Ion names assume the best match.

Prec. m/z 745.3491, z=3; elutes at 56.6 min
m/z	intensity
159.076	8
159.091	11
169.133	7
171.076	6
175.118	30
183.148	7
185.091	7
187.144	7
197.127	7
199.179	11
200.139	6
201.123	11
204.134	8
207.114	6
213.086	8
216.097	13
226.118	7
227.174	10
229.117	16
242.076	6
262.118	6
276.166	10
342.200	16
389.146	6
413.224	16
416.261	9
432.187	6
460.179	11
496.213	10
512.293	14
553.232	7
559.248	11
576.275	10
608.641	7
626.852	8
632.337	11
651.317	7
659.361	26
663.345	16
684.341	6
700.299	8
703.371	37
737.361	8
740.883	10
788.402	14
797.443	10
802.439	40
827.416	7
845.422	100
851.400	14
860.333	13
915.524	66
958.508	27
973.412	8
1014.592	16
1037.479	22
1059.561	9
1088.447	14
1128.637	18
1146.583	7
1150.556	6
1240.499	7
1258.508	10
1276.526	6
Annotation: y1 at 175.118; y2 at 276.166; y3 at 413.224; y3^2+ at 207.114; y4 at 512.293; y5 at 659.361; y6 at 788.402; y7 at 845.422; y8 at 958.508; y9 at 1059.561; y10 at 1146.583; b5 at 496.213; b6 at 553.232; b7 at 700.299; b8 at 860.333; b9 at 973.412; b10 at 1088.447; b12 at 1276.526; y7-H2O at 827.416; b3-H2O at 242.076; b12-H2O at 1258.508; internal C[Carbamidomethyl]LD at 389.146
Best match: GSDVHGFC[Carbamidomethyl]LDSTIGEFVHTR
Estimated confidence: 99%
Also possible: n/a
Modifications: carbamidomethylation on C8 | Elemental formula: C96H144N28O32S | Monoisotopic mass: 2233.0222 Da | Precursor error: +1.5 ppm | Explained intensity: 40% | Bond coverage: 15 of 19 | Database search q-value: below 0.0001 | Order not shown by the fragments: G1-H5
Apparently also in the isolation window: SGAFNVLVATDVAAR, 2+, precursor 745.90. Ions: b3 at 216.097; y4 at 416.261; b6 at 576.275; y6 at 632.337; y7 at 703.371; y8 at 802.439; y9 at 915.524; y10 at 1014.592; y11 at 1128.637

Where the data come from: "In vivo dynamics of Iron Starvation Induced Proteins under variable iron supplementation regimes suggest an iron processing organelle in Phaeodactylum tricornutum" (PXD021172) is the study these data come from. The sample derives from Phaeodactylum tricornutum. Experimental condition: material: cells. For digestion, trypsin was used. The instrument was Q Exactive Plus.